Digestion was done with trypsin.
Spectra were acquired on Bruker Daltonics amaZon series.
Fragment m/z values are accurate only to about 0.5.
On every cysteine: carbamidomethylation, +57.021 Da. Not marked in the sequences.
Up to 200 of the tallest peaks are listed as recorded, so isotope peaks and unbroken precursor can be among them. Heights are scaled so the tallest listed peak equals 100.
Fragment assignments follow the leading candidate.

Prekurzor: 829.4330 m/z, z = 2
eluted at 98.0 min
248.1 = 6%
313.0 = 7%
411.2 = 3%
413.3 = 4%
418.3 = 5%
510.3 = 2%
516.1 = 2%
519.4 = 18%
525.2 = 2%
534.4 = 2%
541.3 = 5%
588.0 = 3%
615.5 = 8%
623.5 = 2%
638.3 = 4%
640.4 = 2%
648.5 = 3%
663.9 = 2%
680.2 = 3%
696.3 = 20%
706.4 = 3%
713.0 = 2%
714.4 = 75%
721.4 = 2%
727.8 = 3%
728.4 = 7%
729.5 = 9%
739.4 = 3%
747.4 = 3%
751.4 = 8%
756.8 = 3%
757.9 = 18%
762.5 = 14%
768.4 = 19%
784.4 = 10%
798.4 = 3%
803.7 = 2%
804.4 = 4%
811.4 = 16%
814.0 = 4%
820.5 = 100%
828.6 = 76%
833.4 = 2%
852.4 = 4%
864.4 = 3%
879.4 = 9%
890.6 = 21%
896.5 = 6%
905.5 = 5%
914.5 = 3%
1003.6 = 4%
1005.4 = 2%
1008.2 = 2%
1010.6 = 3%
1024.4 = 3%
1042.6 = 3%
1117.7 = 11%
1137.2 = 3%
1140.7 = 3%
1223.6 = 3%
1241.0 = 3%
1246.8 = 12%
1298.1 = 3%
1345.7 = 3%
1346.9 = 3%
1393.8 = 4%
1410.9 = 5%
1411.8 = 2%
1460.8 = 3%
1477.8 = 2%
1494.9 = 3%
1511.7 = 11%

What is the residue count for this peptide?
Number of residues: 15.

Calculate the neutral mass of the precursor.
The expression (m/z − 1.00728) × 2 evaluates to 1656.851 Da.

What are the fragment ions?
| m/z | ion |
|---|---|
| 248.1 | y2 |
| 418.3 | y4 |
| 519.4 | y5 |
| 762.5 | y7 |
| 890.6 | y8 |
| 1003.6 | y9 |
| 1117.7 | y10 |
| 1246.8 | y11 |
| 1345.7 | y12 |
| 541.3 | b5 |
| 768.4 | b7 |
| 896.5 | b8 |
| 1410.9 | b13 |
| 1511.7 | b14 |
| 638.3 | b6-NH3 |
| 751.4 | b7-NH3 |
| 879.4 | b8-NH3 |
| 1223.6 | b11-NH3 |
| 1393.8 | b13-NH3 |
| 1494.9 | b14-NH3 |
| 820.5 | precursor-H2O^2 |
| 1411.8 | b13 M+1 |

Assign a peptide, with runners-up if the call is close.
* AQIVENIQDQTGLTK	secure

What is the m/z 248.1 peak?
For m/z 248.1, the assignment is y2: the last 2 residues (TK), charge 1+.

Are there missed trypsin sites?
No missed sites.